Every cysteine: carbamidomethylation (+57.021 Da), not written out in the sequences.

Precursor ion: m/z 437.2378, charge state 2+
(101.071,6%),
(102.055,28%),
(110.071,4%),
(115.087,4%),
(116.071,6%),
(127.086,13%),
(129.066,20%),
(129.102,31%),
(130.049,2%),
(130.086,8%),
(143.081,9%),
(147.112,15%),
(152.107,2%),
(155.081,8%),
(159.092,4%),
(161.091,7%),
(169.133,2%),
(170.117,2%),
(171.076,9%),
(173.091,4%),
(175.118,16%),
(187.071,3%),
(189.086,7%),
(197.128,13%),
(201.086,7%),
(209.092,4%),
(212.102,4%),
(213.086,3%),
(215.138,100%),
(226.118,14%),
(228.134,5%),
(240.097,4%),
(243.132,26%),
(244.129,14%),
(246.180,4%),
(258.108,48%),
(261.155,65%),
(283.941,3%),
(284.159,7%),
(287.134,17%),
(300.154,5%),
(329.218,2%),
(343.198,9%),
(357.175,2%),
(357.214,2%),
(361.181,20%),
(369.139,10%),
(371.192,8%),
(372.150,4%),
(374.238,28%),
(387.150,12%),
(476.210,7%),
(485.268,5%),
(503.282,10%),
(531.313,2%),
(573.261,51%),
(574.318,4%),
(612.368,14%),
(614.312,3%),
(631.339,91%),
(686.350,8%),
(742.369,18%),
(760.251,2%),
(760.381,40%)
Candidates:
- LEGAEINK [0.99]
Mass error: +0.8 ppm; Bonds covered: 7 of 7; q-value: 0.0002
Assignments: 147.112 [y1 +K], 261.155 [y2 +N], 374.238 [y3 +I], 503.282 [y4 +E], 574.318 [y5 +A], 631.339 [y6 +G], 760.381 [y7 +E], 243.132 [b2 +LE], 300.154 [b3 +G], 371.192 [b4 +A], 129.102 [y1-H2O], 130.086 [y1-NH3], 244.129 [y2-NH3], 357.214 [y3-NH3], 485.268 [y4-H2O], 614.312 [y6-NH3], 742.369 [y7-H2O], 215.138 [a2], 343.198 [a4], 101.071 [internal-GA-CO], 129.066 [internal-GA], 173.091 [internal-AE-CO], 187.071 [internal-EG], 201.086 [internal-AE], 228.134 [internal-IN], 240.097 [internal-EGA-H2O], 258.108 [internal-EGA], 357.175 [internal-EIN], 387.150 [internal-EGAE], 102.055 [imm E]

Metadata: The analysed material came from Homo sapiens. The sample: strain: peripheral blood mononuclear cells; material: whole cell lysate; extract: affinity pull-down on immobilised UNC0965 (biotinylated UNC0638). Digestion enzyme: trypsin. Data acquired on Q Exactive. Fragments with a clear isotope pattern were recalculated as singly charged ions.